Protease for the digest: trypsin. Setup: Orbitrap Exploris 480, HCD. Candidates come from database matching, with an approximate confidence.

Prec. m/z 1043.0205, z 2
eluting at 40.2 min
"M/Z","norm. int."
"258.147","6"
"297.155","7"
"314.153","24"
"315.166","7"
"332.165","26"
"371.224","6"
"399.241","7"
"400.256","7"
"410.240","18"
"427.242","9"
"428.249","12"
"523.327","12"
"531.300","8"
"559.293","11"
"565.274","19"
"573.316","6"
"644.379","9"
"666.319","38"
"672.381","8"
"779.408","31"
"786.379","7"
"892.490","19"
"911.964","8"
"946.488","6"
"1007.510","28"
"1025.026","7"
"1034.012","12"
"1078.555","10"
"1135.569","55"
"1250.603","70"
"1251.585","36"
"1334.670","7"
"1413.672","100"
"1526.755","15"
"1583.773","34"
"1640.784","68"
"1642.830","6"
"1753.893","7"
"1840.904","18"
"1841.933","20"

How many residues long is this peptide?
The peptide is 19 residues long.

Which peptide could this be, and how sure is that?
IMSLGGLYN[Deamidated]GADLLTNFER [almost certain]

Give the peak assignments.
258.147 is SLG internal, 314.153 is b3-H2O+, 315.166 is SLGG internal, 332.165 is b3+, 427.242 is b4-H2O+, 531.300 is a6+, 559.293 is b6+, 565.274 is y4+, 644.379 is a7+, 666.319 is y5+, 672.381 is b7+, 779.408 is y6+, 892.490 is y7+, 911.964 is y17-H2O++, 1007.510 is y8+, 1034.012 is prec-H2O++, 1078.555 is y9+, 1135.569 is y10+, 1250.603 is y11+, 1413.672 is y12+, 1526.755 is y13+, 1583.773 is y14+, 1640.784 is y15+, 1753.893 is y16+, 1840.904 is y17+

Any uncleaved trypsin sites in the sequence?
Missed cleavages: none.